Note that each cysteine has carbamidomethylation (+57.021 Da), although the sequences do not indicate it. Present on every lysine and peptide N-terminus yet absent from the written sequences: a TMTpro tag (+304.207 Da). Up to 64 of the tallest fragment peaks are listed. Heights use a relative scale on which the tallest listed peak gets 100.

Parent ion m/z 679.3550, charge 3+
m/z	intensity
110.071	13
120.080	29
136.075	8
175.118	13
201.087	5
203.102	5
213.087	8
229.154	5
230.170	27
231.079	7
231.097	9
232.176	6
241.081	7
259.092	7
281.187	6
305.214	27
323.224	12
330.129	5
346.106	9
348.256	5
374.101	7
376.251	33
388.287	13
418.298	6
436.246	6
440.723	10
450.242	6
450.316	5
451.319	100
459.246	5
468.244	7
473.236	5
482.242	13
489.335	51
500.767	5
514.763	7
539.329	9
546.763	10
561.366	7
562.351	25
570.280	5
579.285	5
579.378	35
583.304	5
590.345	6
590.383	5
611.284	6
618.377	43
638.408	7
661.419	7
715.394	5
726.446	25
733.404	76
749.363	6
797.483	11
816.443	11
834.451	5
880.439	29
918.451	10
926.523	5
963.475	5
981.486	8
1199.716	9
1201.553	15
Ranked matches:
- AIEDM[+15.9949]TEEAFQK - 99%
Mods: oxidation on M5
Chemical formula: C76[13C]14H144N16[15N]4O30S
Mass error: +0.1 ppm
Bond coverage: 11 of 11
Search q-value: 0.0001
Source protein: Insulin-degrading enzyme (Ide, Q9JHR7)
Organism: Mus musculus
Precursor neutral mass: 2035.043 Da
Residues whose order the peaks leave open: none
Annotation:
110.071	13	n/a
120.080	29	imm(F)
136.075	8	n/a
175.118	13	n/a
201.087	5	int. EA
203.102	5	int. TE-CO
213.087	8	int. TE-H2O
229.154	5	n/a
230.170	27	n/a
231.079	7	n/a
231.097	9	int. TE
232.176	6	n/a
241.081	7	int. EE-H2O
259.092	7	int. EE
281.187	6	n/a
305.214	27	cleaved tag
323.224	12	n/a
330.129	5	int. EEA
346.106	9	n/a
348.256	5	a1
374.101	7	n/a
376.251	33	b1
388.287	13	n/a
418.298	6	n/a
436.246	6	n/a
440.723	10	n/a
450.242	6	n/a
450.316	5	n/a
451.319	100	y1
459.246	5	n/a
468.244	7	n/a
473.236	5	n/a
482.242	13	n/a
489.335	51	b2
500.767	5	n/a
514.763	7	n/a
539.329	9	n/a
546.763	10	n/a
561.366	7	y2-H2O
562.351	25	y2-NH3
570.280	5	n/a
579.285	5	n/a
579.378	35	y2
583.304	5	n/a
590.345	6	n/a
590.383	5	a3
611.284	6	n/a
618.377	43	b3
638.408	7	n/a
661.419	7	n/a
715.394	5	b4-H2O
726.446	25	y3
733.404	76	b4
749.363	6	n/a
797.483	11	y4
816.443	11	b5-CH4SO
834.451	5	n/a
880.439	29	b5
918.451	10	n/a
926.523	5	y5
963.475	5	b6-H2O
981.486	8	b6
1199.716	9	n/a
1201.553	15	n/a

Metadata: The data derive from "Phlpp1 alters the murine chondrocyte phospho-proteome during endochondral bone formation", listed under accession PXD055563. Sample from Mus musculus. Sample details: material: chondrocytes; extract: total protein (unenriched); fraction: 04. The protease used was trypsin. What were the spectra measured on? Orbitrap Fusion Lumos.